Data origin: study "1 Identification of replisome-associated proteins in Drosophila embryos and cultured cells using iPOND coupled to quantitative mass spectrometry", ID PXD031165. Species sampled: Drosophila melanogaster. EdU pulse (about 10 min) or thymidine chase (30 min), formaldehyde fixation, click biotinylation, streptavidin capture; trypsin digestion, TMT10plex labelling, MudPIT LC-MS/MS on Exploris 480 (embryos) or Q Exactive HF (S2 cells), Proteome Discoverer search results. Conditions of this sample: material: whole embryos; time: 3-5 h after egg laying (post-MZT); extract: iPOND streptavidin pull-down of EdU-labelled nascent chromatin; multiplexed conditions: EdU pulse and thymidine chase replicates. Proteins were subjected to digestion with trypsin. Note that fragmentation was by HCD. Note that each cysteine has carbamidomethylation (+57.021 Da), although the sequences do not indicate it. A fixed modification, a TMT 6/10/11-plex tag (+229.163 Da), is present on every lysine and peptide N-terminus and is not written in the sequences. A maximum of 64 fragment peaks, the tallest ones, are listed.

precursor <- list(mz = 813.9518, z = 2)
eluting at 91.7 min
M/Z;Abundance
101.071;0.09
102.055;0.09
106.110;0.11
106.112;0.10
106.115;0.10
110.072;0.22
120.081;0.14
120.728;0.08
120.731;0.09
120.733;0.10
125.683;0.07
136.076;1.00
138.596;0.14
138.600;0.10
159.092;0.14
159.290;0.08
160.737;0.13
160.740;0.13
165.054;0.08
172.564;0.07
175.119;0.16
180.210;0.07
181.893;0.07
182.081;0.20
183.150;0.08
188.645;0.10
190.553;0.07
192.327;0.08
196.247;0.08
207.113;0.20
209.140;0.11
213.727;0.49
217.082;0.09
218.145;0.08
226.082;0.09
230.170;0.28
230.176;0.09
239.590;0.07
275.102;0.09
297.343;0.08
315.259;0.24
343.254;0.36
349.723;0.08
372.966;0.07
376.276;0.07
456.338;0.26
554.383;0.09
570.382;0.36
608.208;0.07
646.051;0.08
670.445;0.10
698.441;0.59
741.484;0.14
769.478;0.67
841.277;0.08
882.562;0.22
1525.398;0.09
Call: IINQALLSEYAY
Certainty: 0.99
Formula: C73[13C]4H120N15[15N]O22 | Measured neutral mass: 1625.889 Da
Peaks accounted for: immonium Q = 101.071, immonium E = 102.055, immonium Y = 136.076, y1 = 182.081, internal SE = 217.082, cleaved tag = 230.170, a1 = 315.259, b1 = 343.254, b2 = 456.338, b3 = 570.382, a4 = 670.445, b4 = 698.441, a5 = 741.484, b5 = 769.478, b6 = 882.562